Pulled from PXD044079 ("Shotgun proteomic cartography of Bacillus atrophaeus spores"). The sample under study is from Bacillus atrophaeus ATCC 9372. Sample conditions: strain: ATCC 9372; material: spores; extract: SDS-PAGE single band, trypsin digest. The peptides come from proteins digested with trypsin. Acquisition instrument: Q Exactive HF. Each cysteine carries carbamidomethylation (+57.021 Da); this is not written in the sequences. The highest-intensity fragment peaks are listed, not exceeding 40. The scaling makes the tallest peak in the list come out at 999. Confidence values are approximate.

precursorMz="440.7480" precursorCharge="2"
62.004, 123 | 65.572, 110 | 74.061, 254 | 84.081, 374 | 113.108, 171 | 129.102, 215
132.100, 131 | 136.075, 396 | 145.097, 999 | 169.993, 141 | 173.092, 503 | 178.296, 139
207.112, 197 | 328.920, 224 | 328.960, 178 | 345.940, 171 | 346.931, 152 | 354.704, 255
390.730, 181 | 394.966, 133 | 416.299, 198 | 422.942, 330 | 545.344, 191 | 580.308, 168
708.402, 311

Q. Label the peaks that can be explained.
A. 74.06 a1 | 84.08 imm K-NH3 | 129.10 y1-H2O | 136.08 imm Y | 145.10 a2 | 173.09 b2 | 354.70 y5²⁺ | 416.30 y3 | 545.34 y4 | 708.40 y5

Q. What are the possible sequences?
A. TAYELRK, fairly high, 95%

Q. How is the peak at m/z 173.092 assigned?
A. Peak at m/z 173.092, assigned b2: the first 2 residues (TA), charge 1+.

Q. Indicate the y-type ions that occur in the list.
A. y3, y4 and y5.

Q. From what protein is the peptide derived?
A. DNA gyrase subunit A (gyrA, A0ABM5M3A3), residues 366 to 372.

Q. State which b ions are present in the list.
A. b2.